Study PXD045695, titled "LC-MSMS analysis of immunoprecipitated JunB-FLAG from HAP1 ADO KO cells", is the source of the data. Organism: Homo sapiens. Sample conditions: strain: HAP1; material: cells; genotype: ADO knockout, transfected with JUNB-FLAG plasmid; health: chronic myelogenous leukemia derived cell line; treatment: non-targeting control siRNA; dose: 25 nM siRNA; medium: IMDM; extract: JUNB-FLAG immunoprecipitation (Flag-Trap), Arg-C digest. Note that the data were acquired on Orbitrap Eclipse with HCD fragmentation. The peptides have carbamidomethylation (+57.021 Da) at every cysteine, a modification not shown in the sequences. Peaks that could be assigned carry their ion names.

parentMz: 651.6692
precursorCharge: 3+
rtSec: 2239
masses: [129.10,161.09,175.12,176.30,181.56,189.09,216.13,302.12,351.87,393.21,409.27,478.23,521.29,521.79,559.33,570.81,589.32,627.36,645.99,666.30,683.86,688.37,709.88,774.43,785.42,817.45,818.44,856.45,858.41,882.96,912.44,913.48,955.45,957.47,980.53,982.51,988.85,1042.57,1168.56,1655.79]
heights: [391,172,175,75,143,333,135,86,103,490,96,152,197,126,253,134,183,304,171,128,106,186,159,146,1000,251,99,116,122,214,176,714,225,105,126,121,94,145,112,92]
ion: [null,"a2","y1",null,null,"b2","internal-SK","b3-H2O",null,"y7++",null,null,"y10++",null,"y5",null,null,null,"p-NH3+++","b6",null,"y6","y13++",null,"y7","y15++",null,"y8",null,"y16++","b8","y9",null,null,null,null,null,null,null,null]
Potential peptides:
1. TSMSKMFVKGAPEGVIDR - 0.99
Precursor mass error: -0.1 ppm; Cleavages seen: 11 of 17; Neutral mass: 1951.986 Da; Residues the ladder does not order: T1-S2, S4-K5, F7-V8, G14-D17